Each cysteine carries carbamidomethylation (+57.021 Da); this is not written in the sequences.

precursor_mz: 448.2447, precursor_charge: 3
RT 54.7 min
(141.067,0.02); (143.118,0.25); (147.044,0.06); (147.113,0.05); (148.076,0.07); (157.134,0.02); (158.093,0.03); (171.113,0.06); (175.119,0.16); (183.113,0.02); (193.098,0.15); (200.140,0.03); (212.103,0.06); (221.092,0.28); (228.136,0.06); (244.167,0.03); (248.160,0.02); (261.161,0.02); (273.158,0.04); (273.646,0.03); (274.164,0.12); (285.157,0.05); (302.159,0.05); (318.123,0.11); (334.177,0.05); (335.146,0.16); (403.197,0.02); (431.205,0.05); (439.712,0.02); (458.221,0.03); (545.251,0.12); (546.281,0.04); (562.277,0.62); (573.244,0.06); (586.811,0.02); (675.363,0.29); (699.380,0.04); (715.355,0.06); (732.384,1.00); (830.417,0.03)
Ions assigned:
- a_2, 143.118
- b_3, 228.136
- b_2, 171.113
- y_1, 147.113
- y_6, 699.380
- a_3, 200.140
- y_7, 830.417
- y_11^2+, 586.811
- y_2, 248.160
- b_9-NH3^2+, 439.712
Call: AVGTALMHNISTK, 90%
Formula: C57H99N17O18S
Calculated mass: 1341.7075 Da
Precursor mass error: +3.6 ppm
Matched intensity: 13%
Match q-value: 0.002

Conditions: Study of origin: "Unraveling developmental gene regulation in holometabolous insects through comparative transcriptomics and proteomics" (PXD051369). The sample was taken from Bombyx mori. Sample conditions: material: whole animal; time: pupa, day 3 post-pupation; stage: pupa. Protease: trypsin. Instrument: Orbitrap Exploris 480; fragmentation: HCD.